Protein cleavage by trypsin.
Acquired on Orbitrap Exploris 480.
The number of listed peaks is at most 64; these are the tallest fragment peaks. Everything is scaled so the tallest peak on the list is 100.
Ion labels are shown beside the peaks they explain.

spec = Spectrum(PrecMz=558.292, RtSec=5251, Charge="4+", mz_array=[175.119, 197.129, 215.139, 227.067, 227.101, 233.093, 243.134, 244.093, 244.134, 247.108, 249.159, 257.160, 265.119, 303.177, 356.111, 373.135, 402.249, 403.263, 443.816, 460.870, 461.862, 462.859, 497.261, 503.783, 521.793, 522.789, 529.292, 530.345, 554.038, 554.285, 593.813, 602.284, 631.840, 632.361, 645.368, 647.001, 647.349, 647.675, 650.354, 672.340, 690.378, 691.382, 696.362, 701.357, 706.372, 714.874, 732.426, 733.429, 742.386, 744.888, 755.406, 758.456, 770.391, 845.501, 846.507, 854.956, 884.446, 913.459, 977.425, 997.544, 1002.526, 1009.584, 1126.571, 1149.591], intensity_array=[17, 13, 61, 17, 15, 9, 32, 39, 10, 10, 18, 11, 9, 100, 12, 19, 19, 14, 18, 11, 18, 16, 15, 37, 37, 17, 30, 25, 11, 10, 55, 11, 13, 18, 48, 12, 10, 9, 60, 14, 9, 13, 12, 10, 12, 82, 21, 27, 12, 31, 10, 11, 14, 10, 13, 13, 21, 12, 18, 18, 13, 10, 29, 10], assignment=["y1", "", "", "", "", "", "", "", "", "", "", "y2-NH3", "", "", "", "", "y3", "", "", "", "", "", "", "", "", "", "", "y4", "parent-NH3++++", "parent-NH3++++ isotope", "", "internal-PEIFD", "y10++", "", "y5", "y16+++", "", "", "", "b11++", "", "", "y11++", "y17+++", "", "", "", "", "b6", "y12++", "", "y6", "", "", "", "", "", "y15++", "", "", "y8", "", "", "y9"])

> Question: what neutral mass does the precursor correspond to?
By the relation M = (m/z − 1.00728) × 4, M is 2229.139 Da.

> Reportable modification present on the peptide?
No modifications to list.

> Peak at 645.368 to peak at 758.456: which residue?
The observed gap, 113.088, agrees with the residue mass of leucine or isoleucine (L/I), 113.084.

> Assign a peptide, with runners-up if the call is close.
KYLAEHPEIFDEIDKQVR
ID confidence: 0.99

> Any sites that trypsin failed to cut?
2 in total, after K1 and K15.

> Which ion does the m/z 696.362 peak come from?
m/z 696.362 corresponds to y11++, i.e. the last 11 residues (EIFDEIDKQVR), charge 2+.

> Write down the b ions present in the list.
b6 and b11.

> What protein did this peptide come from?
Protein RecA (recA, Q04IM6), residues 324 to 341.